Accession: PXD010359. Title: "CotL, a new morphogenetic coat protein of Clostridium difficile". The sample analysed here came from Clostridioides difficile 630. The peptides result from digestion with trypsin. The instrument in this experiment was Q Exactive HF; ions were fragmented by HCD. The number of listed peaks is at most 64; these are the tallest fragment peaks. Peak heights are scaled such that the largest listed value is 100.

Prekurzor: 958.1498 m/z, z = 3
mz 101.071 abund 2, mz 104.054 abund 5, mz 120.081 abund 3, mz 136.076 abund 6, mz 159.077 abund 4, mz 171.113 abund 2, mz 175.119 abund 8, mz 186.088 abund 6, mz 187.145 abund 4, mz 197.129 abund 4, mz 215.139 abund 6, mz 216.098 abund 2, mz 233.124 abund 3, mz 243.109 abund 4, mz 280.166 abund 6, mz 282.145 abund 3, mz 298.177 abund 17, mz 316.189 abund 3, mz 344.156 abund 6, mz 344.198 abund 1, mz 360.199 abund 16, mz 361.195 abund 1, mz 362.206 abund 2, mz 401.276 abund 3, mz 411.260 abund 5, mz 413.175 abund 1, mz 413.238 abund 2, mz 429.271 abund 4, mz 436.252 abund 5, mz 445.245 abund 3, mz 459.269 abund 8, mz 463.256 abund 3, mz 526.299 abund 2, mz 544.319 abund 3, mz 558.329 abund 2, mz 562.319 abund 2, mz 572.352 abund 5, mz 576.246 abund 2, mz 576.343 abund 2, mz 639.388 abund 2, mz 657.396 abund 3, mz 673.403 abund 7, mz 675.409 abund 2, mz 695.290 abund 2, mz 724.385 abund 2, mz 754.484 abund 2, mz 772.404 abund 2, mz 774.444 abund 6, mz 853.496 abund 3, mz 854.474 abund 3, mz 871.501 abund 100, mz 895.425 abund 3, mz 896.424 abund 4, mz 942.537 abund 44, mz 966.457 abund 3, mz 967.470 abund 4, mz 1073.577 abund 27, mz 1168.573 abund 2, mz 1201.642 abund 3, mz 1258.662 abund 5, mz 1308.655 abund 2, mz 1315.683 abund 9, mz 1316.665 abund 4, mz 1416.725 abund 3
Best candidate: ITTIFVNNTTYGMTGGQMAPTTLVGQR [99%]
PTMs: none
Elemental formula: C124H202N34O40S2
Calculated monoisotopic mass: 2871.4259 Da
Bond coverage: 18 of 26
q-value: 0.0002
Protein's organism: Clostridioides difficile
Observed mass: 2871.428 Da
Order not shown by the fragments: I1-T2, N7-M13, G25-Q26
Identified fragments: 101.071 is Q immonium, 104.054 is M immonium, 120.081 is F immonium, 136.076 is Y immonium, 159.077 is TG internal, 175.119 is y1, 186.088 is GQ internal, 187.145 is a2, 197.129 is b2-H2O, 215.139 is b2, 216.098 is NT internal, 243.109 is GGQ internal, 298.177 is b3-H2O, 316.189 is b3, 344.156 is TGGQ internal, 344.198 is TIF-H2O internal, 360.199 is y3, 362.206 is TIF internal, 401.276 is a4, 411.260 is b4-H2O, 413.238 is PTTL internal, 429.271 is b4, 436.252 is y8++, 459.269 is y4, 463.256 is y9-NH3++, 558.329 is b5-H2O, 572.352 is y5, 576.343 is b5, 657.396 is b6-H2O, 673.403 is y6, 675.409 is b6, 774.444 is y7, 853.496 is y8-H2O, 854.474 is y8-NH3, 871.501 is y8, 942.537 is y9, 1073.577 is y10, 1201.642 is y11, 1258.662 is y12, 1308.655 is b12-NH3, 1315.683 is y13, 1416.725 is y14